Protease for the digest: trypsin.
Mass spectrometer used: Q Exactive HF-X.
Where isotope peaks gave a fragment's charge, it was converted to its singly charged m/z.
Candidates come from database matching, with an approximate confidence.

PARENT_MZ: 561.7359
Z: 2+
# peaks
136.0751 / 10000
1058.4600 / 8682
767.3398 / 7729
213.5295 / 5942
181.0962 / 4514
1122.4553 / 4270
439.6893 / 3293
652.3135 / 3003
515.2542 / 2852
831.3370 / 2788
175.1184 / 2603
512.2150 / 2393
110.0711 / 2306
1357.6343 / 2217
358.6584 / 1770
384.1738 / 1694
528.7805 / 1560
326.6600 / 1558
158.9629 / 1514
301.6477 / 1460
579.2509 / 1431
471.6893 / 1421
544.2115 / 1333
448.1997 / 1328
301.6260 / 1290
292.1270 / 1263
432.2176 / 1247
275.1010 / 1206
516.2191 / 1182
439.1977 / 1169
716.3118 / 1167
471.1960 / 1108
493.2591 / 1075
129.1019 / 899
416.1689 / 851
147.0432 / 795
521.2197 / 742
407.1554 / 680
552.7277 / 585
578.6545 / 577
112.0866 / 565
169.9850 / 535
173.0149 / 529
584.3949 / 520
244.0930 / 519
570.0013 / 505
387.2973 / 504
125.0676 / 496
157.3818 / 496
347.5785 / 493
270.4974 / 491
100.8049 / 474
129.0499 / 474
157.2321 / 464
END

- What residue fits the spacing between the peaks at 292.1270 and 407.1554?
  The spacing of 115.0284 matches aspartate (D), whose residue mass is 115.0269.

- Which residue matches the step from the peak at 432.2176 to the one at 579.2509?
  For a gap of 147.0333, the match is methionine (M) with oxidation, with residue mass 147.0354.

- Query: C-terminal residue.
  Residue: arginine (R).

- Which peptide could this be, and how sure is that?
  YQDHM(ox)QER, 98%

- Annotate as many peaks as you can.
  [(110.0711, "imm. H"), (112.0866, "imm. R-17"), (136.0751, "imm. Y"), (175.1184, "y1"), (275.1010, "b2-17"), (292.1270, "b2"), (326.6600, "y5-64(2+)"), (358.6584, "y5(2+)"), (384.1738, "y6-64(2+)"), (407.1554, "b3"), (416.1689, "y6(2+)"), (432.2176, "y3"), (471.1960, "y7-18(2+)"), (471.6893, "y7-17(2+)"), (515.2542, "y4-64"), (516.2191, "a4"), (544.2115, "b4"), (552.7277, "parent-18(2+)"), (579.2509, "y4"), (652.3135, "y5-64"), (716.3118, "y5"), (767.3398, "y6-64"), (831.3370, "y6"), (1122.4553, "parent")]

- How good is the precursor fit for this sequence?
  Referenced to the computed m/z of 561.7353, the error is +1.1 ppm.

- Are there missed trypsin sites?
  No missed cleavages.